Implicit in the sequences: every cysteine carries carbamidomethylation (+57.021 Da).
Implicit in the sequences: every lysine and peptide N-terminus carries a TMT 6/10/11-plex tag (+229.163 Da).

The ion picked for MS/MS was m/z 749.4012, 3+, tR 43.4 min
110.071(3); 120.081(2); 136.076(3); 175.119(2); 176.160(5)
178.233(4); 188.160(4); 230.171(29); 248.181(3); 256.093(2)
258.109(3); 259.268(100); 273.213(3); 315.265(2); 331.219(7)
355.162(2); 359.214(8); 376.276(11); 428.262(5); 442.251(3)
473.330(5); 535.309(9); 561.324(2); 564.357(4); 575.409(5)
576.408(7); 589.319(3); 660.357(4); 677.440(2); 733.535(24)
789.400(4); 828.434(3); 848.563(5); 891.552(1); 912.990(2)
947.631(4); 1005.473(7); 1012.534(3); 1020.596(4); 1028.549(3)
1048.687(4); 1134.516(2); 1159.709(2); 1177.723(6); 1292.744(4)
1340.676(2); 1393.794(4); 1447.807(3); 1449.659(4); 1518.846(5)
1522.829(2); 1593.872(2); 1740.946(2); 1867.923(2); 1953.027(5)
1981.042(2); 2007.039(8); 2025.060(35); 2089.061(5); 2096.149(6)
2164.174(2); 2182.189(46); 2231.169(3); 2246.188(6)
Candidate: EM[Oxidation]FAETDETVN[Deamidated]KK [0.99]
Modifications: oxidation on M2 and deamidation on N11
Formula: C89[13C]12H163N18[15N]3O33S
Precursor mass error: +2.7 ppm
Share of listed intensity explained: 32%
Backbone bonds with an ion: 12 of 12
From protein: Triosephosphate isomerase (tpiA, P27876)
Residues: 100-112
Protein's organism: Bacillus subtilis
Order not shown by the fragments: none
Fragment matches:
| m/z | ion |
|---|---|
| 120.081 | immonium F |
| 230.171 | tag ion |
| 331.219 | a1 |
| 359.214 | b1 |
| 376.276 | y1 |
| 442.251 | b2-CH4SO |
| 589.319 | b3-CH4SO |
| 660.357 | b4-CH4SO |
| 733.535 | y2 |
| 789.400 | b5-CH4SO |
| 848.563 | y3 |
| 947.631 | y4 |
| 1005.473 | b7-CH4SO |
| 1048.687 | y5 |
| 1134.516 | b8-CH4SO |
| 1159.709 | y6-H2O |
| 1177.723 | y6 |
| 1292.744 | y7 |
| 1393.794 | y8 |
| 1449.659 | b11-CH4SO |
| 1522.829 | y9 |
| 1593.872 | y10 |
| 1740.946 | y11 |
| 2246.188 | prec |

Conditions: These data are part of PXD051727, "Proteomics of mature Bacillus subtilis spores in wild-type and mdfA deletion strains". The sample was taken from Bacillus subtilis PY79. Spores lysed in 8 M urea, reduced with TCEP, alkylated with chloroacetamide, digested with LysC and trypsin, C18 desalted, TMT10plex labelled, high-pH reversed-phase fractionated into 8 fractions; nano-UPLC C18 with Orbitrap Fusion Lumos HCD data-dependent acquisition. Experimental condition: strain: PY79; material: mature spores; extract: high pH reversed-phase peptide fraction; fraction: 2. Peptides were generated by digestion with trypsin.